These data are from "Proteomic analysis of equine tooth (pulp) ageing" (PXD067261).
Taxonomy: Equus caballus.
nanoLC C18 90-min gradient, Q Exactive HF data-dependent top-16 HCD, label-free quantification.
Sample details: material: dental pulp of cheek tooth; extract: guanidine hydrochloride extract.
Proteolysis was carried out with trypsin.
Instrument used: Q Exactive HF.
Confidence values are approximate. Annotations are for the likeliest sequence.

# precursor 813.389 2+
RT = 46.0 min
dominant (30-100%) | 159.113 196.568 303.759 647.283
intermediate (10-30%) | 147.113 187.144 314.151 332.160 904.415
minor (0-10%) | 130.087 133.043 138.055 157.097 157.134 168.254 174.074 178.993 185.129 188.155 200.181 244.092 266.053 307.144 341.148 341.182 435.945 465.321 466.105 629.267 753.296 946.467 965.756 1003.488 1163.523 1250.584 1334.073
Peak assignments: 147.11 (y1) | 307.14 (y2) | 647.28 (y5) | 904.42 (y8) | 1003.49 (y9) | 1163.52 (y10) | 130.09 (y1-NH3) | 629.27 (y5-H2O) | 332.16 (b3-H2O) | 341.15 (int. PEN) | 133.04 (C(cam) immonium)
Leading candidate: FTTLC(cam)VTGVPENC(cam)K
Conf.: very likely
Formula: C69H112N18O23S2
Calculated mass: 1624.7589 Da
Matched intensity: 41%
Bonds covered: 6 of 13
Neutral mass: 1624.763 Da
Order not fixed by the main ion series: F1-L4, T7-V9, P10-N12